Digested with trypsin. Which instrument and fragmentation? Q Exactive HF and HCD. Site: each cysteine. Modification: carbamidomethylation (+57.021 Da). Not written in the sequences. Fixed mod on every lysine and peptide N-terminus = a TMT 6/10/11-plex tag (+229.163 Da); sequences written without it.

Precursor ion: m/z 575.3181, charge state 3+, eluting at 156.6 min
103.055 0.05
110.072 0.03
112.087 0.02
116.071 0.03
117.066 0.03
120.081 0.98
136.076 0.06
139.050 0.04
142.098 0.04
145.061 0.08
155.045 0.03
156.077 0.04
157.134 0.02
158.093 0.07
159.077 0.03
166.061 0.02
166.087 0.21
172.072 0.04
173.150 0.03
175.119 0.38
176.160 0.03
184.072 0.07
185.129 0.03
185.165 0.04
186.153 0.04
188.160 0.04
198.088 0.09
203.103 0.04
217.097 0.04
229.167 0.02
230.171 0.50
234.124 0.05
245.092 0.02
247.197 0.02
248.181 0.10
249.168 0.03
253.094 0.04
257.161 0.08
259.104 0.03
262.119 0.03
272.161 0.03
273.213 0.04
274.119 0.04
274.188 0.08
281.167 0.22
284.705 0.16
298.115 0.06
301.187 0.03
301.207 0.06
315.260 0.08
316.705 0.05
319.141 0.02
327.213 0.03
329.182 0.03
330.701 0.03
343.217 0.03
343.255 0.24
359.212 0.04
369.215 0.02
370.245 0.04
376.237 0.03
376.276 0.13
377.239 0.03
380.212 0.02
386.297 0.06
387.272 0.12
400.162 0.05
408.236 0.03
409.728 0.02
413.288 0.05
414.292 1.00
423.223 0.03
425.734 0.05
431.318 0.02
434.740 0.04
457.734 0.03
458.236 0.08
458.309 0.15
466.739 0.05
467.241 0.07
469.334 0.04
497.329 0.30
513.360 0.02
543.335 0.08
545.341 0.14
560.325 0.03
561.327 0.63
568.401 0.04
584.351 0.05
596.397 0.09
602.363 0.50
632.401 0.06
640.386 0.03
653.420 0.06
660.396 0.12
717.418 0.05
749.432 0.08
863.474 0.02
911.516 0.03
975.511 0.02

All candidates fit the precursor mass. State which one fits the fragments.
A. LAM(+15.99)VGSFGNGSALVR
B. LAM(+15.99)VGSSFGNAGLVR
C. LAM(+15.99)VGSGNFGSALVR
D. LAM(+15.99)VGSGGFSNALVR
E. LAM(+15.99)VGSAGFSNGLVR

C: LAM(+15.99)VGSGNFGSALVR.

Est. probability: 99%
Assignments:
175.119: y1
274.188: y2
387.272: y3
458.309: y4
545.341: y5
602.363: y6
749.432: y7
863.474: y8
343.255: b1
414.292: b2
561.327: b3
660.396: b4
717.418: b5
975.511: b8
158.093: y1-NH3
257.161: y2-NH3
370.245: y3-NH3
584.351: y6-H2O
497.329: b3-CH4SO
596.397: b4-CH4SO
653.420: b5-CH4SO
911.516: b8-CH4SO
315.260: a1
386.297: a2
632.401: a4
117.066: internal GS-CO
145.061: internal GS
157.134: internal AL-CO
159.077: internal SA
172.072: internal GN
185.129: internal AL
234.124: internal NF-CO
259.104: internal SGN
262.119: internal NF
272.161: internal SAL
319.141: internal GNF
329.182: internal GSAL
112.087: imm(R-NH3)
120.081: imm(F)
230.171: tag ion